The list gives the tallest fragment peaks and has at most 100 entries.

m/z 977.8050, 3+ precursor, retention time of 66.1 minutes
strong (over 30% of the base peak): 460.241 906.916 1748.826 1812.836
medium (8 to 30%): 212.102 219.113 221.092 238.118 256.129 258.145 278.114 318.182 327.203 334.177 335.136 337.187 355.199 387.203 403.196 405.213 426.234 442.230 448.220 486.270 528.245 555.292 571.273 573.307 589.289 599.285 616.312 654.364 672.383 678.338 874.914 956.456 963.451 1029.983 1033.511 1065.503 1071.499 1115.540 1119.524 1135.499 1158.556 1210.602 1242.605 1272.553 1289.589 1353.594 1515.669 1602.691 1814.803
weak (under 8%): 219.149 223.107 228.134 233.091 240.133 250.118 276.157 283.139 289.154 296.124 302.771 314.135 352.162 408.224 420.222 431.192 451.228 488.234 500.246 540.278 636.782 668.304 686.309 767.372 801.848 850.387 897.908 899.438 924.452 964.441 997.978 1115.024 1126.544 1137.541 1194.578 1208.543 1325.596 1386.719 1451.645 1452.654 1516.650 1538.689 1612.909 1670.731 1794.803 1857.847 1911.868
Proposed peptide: IGYNPASVAFVPISGWHGDNM(ox)LEPSEK
Match confidence: firm
Other candidates: -
PTMs: oxidation on M21 | Calculated monoisotopic mass: 2930.3909 Da | Intensity explained: 70% | Backbone bonds with an ion: 17 of 26 | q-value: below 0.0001 | Protein: Elongation factor 1-alpha 2 (eEF1alpha2, P05303) | Protein positions: 181-207 | Protein's organism: Drosophila melanogaster
What each peak is: 276.157 (y2); 460.241 (y4); 589.289 (y5); 963.451 (y8); 1135.499 (y10); 1272.553 (y11); 636.782 (y11^2); 1515.669 (y13); 1602.691 (y14); 801.848 (y14^2); 1812.836 (y16); 906.916 (y16^2); 1911.868 (y17); 956.456 (y17^2); 1029.983 (y18^2); 1065.503 (y19^2); 1115.024 (y20^2); 1158.556 (y21^2); 1242.605 (y23^2); 334.177 (b3); 448.220 (b4); 616.312 (b6); 1115.540 (b21^2); 258.145 (y2-H2O); 442.230 (y4-H2O); 571.273 (y5-H2O); 1071.499 (y10-CH4SO); 1538.689 (y14-CH4SO); 1748.826 (y16-CH4SO); 1794.803 (y16-H2O); 874.914 (y16-CH4SO^2); 897.908 (y16-H2O^2); 924.452 (y17-CH4SO^2); 1210.602 (y23-CH4SO^2); 431.192 (b4-NH3); 528.245 (b5-NH3); 599.285 (b6-NH3); 686.309 (b7-NH3); 1033.511 (b20-NH3^2); 212.102 (int(NP)); 219.113 (int(AF)); 221.092 (int(GY)); 238.118 (int(PAS-H2O)); 250.118 (int(YN-CO)); 256.129 (int(PAS)); 278.114 (int(YN)); 283.139 (int(NPA)); 296.124 (int(EPS-H2O)); 314.135 (int(EPS)); 318.182 (int(VAF)); 335.136 (int(GYN)); 355.199 (int(PASV)); 405.213 (int(SVAF)); 426.234 (int(PASVA)); 573.307 (int(PASVAF)); 678.338 (int(PISGWH))

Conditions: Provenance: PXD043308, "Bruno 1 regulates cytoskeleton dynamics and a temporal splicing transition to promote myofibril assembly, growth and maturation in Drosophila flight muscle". The sample material stems from Drosophila melanogaster. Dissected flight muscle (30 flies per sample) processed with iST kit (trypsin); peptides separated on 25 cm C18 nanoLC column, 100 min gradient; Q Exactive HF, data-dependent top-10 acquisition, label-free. Enzymatic digestion was performed using trypsin. Spectra from Q Exactive HF, fragmentation method HCD.